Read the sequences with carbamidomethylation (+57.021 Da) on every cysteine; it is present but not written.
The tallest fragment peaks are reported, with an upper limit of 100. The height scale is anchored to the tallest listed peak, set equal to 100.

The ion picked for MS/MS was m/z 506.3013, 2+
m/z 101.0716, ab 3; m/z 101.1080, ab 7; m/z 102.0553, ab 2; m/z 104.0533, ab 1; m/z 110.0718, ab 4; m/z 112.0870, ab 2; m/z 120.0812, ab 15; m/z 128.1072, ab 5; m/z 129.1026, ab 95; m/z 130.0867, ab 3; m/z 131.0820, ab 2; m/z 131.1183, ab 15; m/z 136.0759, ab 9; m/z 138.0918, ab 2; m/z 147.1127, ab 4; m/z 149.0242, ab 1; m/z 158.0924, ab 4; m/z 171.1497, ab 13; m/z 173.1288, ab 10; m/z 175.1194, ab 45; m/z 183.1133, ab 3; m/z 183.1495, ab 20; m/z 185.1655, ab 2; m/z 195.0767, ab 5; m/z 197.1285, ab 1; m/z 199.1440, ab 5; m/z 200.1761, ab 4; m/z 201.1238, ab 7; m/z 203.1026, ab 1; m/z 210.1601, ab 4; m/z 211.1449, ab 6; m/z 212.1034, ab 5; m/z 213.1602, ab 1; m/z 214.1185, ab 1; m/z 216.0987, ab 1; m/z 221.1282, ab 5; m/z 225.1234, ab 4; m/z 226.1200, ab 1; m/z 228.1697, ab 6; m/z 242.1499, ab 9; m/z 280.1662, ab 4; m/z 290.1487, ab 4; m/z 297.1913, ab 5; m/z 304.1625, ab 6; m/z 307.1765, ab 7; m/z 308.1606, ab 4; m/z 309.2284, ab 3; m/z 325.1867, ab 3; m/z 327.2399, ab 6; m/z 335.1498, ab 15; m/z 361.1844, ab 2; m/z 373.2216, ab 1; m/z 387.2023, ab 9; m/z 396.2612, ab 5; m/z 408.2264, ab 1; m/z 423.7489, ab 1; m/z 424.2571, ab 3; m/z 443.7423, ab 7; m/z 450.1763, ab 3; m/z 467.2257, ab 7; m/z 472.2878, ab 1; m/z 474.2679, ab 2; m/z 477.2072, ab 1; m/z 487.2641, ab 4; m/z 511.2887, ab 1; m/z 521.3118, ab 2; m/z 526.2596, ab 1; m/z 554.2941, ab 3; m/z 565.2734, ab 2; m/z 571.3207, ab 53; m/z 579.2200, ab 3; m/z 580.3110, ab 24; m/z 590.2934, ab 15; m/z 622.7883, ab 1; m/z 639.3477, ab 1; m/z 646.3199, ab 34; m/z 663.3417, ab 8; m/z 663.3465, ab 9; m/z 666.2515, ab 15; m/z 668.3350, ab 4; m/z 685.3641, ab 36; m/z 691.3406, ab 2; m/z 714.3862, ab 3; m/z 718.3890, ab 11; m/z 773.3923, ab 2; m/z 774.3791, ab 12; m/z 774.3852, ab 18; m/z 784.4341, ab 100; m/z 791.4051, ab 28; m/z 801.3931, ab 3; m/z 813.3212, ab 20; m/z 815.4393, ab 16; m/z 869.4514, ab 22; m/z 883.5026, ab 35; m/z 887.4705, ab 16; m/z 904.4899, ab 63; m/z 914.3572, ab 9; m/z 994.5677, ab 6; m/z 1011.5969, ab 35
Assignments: 101.1080 = a1, 112.0870 = R-NH3 immonium, 158.0924 = y1-NH3, 175.1194 = y1, 200.1761 = a2, 210.1601 = b2-H2O, 211.1449 = b2-NH3, 228.1697 = b2, 290.1487 = y2, 309.2284 = b3-H2O, 325.1867 = int(NPL), 327.2399 = b3, 361.1844 = y3, 424.2571 = b4-NH3, 474.2679 = y4, 521.3118 = b5-NH3, 554.2941 = y5-NH3, 571.3207 = y5, 668.3350 = y6-NH3, 685.3641 = y6, 784.4341 = y7, 883.5026 = y8, 1011.5969 = parent
Best candidate: KVVNPLADR - very high, 99%
Modifications: none; Formula: C44H78N14O13; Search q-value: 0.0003; Taxon: Trypanosoma brucei; Order not fixed by the main ion series: none

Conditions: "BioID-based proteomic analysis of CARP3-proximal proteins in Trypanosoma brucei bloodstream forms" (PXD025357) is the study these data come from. The sample is from Trypanosoma brucei. Recorded for this sample: material: cells; time: bloodstream form. Proteolysis: trypsin. Instrument of acquisition: Q Exactive. Note that fragments of known charge are reported as if singly charged.